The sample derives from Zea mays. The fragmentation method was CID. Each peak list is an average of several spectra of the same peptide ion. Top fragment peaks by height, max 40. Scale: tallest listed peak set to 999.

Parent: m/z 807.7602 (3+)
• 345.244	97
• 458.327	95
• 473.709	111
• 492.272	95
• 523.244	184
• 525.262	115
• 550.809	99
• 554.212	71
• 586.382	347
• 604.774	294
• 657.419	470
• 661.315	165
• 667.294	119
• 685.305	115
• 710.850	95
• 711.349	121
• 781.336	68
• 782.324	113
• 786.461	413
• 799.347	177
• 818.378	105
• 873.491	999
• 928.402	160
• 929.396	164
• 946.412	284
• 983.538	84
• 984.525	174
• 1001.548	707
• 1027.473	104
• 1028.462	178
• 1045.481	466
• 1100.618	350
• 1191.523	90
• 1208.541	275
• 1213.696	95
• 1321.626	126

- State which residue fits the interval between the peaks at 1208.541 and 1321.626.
  Delta = 113.085; match: leucine or isoleucine (L/I) (residue mass 113.084).

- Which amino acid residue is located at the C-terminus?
  Lysine, written K.

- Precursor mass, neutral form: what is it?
  2420.259 Da. Working: subtract the proton mass 1.00728 from the m/z, then multiply by 3.

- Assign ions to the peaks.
  345.244 [y3] | 458.327 [y4] | 586.382 [y6] | 657.419 [y7] | 786.461 [y8] | 873.491 [y9] | 1001.548 [y10] | 1100.618 [y11] | 550.809 [y11(2+)] | 1213.696 [y12] | 685.305 [b7] | 799.347 [b8] | 946.412 [b9] | 1045.481 [b10] | 1208.541 [b11] | 1321.626 [b12] | 983.538 [y10-18] | 984.525 [y10-17] | 492.272 [y10-18(2+)] | 554.212 [b6-18] | 667.294 [b7-18] | 781.336 [b8-18] | 782.324 [b8-17] | 928.402 [b9-18] | 1027.473 [b10-18] | 1028.462 [b10-17] | 1191.523 [b11-17] | 929.396 [b9-18+i]

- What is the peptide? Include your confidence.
  * EVGDGNLNFVYIVQSEAGAIVVK | 99%

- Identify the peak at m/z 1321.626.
  The signal at m/z 1321.626 is annotated b12: the first 12 residues (EVGDGNLNFVYI), charge 1+.